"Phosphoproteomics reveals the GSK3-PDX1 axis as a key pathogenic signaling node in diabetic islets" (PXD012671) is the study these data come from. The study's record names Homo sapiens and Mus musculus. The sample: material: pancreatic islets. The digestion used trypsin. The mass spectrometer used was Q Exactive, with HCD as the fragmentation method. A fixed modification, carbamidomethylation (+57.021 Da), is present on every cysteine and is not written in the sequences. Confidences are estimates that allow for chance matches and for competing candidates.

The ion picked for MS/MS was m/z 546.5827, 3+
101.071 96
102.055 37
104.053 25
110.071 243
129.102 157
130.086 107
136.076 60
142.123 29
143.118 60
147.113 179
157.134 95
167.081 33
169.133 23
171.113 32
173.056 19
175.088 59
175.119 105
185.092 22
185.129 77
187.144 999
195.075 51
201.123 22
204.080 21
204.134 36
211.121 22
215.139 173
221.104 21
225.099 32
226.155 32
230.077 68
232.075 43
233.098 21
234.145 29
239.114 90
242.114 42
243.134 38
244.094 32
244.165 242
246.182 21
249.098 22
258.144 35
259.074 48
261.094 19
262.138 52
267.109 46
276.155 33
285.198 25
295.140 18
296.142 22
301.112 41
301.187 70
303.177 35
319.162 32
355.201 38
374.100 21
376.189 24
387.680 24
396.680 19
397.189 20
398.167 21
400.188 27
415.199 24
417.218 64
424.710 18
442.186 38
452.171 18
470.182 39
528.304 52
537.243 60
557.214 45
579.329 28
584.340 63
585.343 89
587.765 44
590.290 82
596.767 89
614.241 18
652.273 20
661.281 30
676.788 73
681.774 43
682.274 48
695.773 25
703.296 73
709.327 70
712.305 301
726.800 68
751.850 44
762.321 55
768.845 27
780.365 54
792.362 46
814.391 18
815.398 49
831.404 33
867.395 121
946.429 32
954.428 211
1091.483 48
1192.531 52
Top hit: TLACTHSSAYENQR
ID confidence: 99%
Elemental formula: C66H104N22O25S; Calculated mass: 1636.7264 Da; Bonds covered: 12 of 13; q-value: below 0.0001; Species: Homo sapiens; Precursor neutral mass: 1636.726 Da
What each peak is:
101.071: imm Q
102.055: imm E
110.071: imm H
136.076: imm Y
157.134: internal LA-CO
175.119: y1
185.129: internal LA
187.144: a2
204.080: internal AC-CO
211.121: internal TH-CO
215.139: b2
221.104: internal TH-H2O
225.099: internal HS
232.075: internal AC
239.114: internal TH
244.094: internal EN
303.177: y2
417.218: y3
470.182: internal ACTH
537.243: y9-H2O^2
587.765: y10-H2O^2
596.767: y10^2
676.788: y11^2
703.296: y12-H2O^2
709.327: y5
712.305: y12^2
768.845: y13^2
780.365: y6
867.395: y7
954.428: y8
1091.483: y9
1192.531: y10